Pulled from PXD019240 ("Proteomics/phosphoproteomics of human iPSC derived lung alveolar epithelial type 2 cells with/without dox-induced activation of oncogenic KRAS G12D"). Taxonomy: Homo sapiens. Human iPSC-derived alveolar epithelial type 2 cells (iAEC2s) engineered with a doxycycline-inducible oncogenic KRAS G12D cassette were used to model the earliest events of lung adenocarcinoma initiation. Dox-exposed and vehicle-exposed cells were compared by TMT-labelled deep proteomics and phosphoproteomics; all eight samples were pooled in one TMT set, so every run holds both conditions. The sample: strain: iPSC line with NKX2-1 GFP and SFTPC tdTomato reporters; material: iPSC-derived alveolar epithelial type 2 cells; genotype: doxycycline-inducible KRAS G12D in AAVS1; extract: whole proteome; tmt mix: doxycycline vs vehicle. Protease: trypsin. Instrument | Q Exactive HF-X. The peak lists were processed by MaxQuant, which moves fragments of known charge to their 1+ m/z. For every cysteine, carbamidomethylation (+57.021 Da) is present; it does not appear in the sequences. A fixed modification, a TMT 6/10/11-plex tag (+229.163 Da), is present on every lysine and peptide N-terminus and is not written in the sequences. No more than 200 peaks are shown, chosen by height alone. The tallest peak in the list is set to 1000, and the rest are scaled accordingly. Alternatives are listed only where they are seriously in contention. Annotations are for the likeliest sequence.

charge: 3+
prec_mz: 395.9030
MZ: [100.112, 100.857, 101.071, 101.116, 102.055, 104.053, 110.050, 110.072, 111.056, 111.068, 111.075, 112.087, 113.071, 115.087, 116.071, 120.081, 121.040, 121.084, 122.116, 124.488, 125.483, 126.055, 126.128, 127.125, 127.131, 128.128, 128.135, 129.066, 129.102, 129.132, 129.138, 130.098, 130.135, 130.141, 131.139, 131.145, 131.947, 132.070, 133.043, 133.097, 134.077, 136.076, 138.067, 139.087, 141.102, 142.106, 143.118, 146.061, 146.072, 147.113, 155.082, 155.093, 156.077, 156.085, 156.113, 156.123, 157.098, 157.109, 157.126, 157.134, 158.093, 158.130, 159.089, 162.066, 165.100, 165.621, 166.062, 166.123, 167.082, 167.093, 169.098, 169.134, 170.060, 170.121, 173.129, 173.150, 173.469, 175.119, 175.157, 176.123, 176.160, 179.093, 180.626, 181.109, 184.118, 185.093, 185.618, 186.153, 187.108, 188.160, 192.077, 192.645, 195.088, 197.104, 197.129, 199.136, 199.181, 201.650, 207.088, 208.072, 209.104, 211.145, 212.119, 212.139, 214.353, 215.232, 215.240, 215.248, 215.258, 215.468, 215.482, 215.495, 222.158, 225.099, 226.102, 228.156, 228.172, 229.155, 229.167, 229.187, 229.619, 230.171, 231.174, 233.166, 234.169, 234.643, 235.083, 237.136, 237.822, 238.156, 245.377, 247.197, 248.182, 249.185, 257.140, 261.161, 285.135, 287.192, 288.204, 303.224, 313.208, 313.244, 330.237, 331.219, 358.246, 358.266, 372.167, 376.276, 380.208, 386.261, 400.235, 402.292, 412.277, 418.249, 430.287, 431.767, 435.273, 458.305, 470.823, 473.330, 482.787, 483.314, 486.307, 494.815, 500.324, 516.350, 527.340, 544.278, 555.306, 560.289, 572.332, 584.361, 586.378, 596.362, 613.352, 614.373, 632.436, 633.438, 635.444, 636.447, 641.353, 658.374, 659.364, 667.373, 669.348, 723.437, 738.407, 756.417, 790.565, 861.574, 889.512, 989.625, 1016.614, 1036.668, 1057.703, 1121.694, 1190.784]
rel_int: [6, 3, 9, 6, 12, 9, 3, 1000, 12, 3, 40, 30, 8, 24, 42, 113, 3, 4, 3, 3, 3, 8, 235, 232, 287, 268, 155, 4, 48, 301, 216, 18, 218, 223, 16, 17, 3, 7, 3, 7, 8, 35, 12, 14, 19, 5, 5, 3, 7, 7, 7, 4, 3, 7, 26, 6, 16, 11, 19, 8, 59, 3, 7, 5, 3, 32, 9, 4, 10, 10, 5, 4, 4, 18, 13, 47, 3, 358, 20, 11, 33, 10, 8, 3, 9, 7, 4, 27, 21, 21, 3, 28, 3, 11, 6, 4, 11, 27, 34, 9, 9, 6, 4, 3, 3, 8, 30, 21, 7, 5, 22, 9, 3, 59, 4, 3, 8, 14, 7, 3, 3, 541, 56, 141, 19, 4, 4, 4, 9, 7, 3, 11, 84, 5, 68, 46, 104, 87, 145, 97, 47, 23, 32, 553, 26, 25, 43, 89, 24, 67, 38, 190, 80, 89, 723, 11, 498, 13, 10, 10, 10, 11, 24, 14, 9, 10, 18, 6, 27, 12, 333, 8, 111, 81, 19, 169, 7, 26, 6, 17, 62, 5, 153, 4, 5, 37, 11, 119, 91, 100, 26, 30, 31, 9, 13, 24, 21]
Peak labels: 175.119 (y1 +R) | 288.204 (y2 +I) | 435.273 (y3 +F) | 572.332 (y4 +H) | 659.364 (y5 +S) | 756.417 (y6 +P) | 331.219 (b1 +T) | 430.287 (b2 +V) | 527.340 (b3 +P) | 614.373 (b4 +S) | 157.109 (y1-H2O) | 158.093 (y1-NH3) | 418.249 (y3-NH3) | 555.306 (y4-NH3) | 641.353 (y5-H2O) | 738.407 (y6-H2O) | 412.277 (b2-H2O) | 596.362 (b4-H2O) | 303.224 (a1) | 402.292 (a2) | 586.378 (a4) | 157.098 (int PS-CO) | 167.082 (int PS-H2O) | 169.134 (int VP-CO) | 185.093 (int PS) | 197.104 (int SH-CO) | 197.129 (int VP) | 207.088 (int SH-H2O) | 225.099 (int SH) | 233.166 (int FI-CO) | 257.140 (int HF-CO) | 261.161 (int FI) | 285.135 (int HF) | 372.167 (int SHF) | 110.072 (Imm-H) | 112.087 (Imm-R-NH3) | 120.081 (Imm-F) | 230.171 (intact tag) | 126.128 (reporter ion) | 127.125 (reporter ion) | 127.131 (reporter ion) | 128.128 (reporter ion) | 128.135 (reporter ion) | 129.132 (reporter ion) | 129.138 (reporter ion) | 130.135 (reporter ion) | 130.141 (reporter ion) | 131.139 (reporter ion) | 131.145 (reporter ion) | 111.075 (Imm-H+i) | 121.084 (Imm-F+i) | 176.123 (y1+i) | 226.102 (int SH+i) | 231.174 (intact tag+i) | 234.169 (int FI-CO+i)
Suggested sequence: TVPSHFIR [almost certain]
Modifications: only the fixed ones
Theoretical neutral mass: 1184.6869 Da
Cleavages seen: 7 of 7
Protein: Cytoskeleton-associated protein 2-like (CKAP2L, Q8IYA6)
Residues: 277-284
Organism: Homo sapiens
Residues the ladder does not order: none